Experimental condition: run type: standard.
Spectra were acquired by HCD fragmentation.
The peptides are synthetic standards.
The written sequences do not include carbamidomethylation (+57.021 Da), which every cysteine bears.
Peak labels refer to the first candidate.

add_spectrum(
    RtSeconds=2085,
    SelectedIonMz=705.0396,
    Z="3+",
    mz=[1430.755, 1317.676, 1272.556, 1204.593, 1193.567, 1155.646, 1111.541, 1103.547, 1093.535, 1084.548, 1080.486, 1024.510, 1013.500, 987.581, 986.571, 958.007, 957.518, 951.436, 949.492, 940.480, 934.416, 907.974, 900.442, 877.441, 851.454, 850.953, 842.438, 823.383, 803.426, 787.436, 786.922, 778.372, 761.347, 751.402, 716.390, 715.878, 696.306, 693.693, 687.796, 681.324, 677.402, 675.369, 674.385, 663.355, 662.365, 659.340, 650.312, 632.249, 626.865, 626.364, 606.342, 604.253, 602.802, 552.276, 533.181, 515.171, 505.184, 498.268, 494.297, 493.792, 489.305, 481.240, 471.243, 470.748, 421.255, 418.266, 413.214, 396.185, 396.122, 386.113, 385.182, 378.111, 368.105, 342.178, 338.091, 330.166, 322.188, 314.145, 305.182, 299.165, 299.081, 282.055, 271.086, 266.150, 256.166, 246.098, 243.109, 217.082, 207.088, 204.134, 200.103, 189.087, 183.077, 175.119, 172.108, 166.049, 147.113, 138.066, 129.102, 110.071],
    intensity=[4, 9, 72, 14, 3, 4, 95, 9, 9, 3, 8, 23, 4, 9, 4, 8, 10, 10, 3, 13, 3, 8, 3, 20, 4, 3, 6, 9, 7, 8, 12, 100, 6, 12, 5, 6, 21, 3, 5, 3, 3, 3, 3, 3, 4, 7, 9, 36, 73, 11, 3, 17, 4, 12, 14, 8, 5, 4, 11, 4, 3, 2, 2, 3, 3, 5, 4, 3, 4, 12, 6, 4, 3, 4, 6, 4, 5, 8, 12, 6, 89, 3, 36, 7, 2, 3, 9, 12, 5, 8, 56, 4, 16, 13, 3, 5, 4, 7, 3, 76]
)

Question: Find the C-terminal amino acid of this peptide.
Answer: Lysine [K].

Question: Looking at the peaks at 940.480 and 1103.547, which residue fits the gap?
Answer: Observed difference: 163.067. Matching residue: tyrosine (Y). Residue mass: 163.063.

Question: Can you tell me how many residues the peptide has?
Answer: The peptide has 20 residues.

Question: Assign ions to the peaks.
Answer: 147.11 (y1 +K), 204.13 (y2 +G), 305.18 (y3 +T), 418.27 (y4 +L), 489.31 (y5 +A), 674.39 (y7 +NA), 803.43 (y8 +E), 940.48 (y9 +H), 470.75 (y9²⁺), 1103.55 (y10 +Y), 552.28 (y10²⁺), 1204.59 (y11 +T), 602.80 (y11²⁺), 1317.68 (y12 +L), 659.34 (y12²⁺), 1430.76 (y13 +L), 715.88 (y13²⁺), 751.40 (y14²⁺ +A), 786.92 (y15²⁺ +A), 850.95 (y16²⁺ +Q), 907.97 (y17²⁺ +N), 957.52 (y18²⁺ +V), 200.10 (b2 +AQ), 413.21 (b4 +VN), 129.10 (y1-H2O), 842.44 (y16-NH3²⁺), 183.08 (b2-NH3), 396.19 (b4-NH3), 172.11 (a2), 256.17 (AAL internal), 314.15 (NQA internal), 342.18 (QVN internal), 385.18 (NQAA internal), 110.07 (immonium H), 851.45 (y16²⁺ iso1)

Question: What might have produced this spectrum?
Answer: AQVNQAALLTYHENAALTGK (0.99)